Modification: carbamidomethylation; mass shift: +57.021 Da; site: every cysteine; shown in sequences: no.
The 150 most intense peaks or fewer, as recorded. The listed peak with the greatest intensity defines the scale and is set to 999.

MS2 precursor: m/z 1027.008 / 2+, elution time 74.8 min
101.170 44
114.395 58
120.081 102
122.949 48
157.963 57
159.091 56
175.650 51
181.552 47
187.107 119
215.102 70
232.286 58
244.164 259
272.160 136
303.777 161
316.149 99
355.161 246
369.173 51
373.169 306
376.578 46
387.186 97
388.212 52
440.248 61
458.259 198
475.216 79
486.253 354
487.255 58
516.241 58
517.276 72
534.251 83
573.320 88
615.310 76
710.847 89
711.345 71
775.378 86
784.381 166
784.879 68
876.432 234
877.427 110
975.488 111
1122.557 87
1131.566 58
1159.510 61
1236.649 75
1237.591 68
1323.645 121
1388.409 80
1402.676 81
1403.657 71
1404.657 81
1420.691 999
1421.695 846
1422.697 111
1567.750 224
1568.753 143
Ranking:
* DVTGLFPSNFVTSDLSEPK | secure
Modifications: none
Calculated mass: 2052.0052 Da
Explained intensity: 78%
From protein: Signal transducing adapter molecule 1-like (LOC116298874, A0A6P8ICA8)
Observed mass: 2052.001 Da
Residues whose order the peaks leave open: D1-V2, S8-N9, S13-D14, L15-E17, P18-K19
Peak assignments:
120.08,immonium F
187.11,a2
215.10,b2
244.16,y2
272.16,internal-TGL
316.15,b3
355.16,b4-H2O
373.17,b4
458.26,a5
486.25,b5
487.26,b5 isotope
573.32,y5
615.31,b6-H2O
710.85,y13++
711.35,y13++ isotope
775.38,y7
784.38,y14++
784.88,y14++ isotope
876.43,y8
975.49,y9
1122.56,y10
1323.65,y12
1402.68,y13-H2O
1403.66,y13-NH3
1404.66,y13-NH3 isotope
1420.69,y13
1421.70,y13 isotope
1422.70,y13 2nd isotope
1567.75,y14
1568.75,y14 isotope

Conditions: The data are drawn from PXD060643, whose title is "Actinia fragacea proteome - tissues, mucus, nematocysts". The origin of the sample is Actinia fragacea. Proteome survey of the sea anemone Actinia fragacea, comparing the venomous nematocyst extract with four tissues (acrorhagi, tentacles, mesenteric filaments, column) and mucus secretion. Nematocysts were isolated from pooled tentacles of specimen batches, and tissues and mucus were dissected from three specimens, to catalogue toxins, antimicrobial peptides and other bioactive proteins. Sample details: extract: SDT buffer protein extract, trypsin digest. Protease used: trypsin. Mass spectrometer: Q Exactive HF. Fragmentation method: HCD.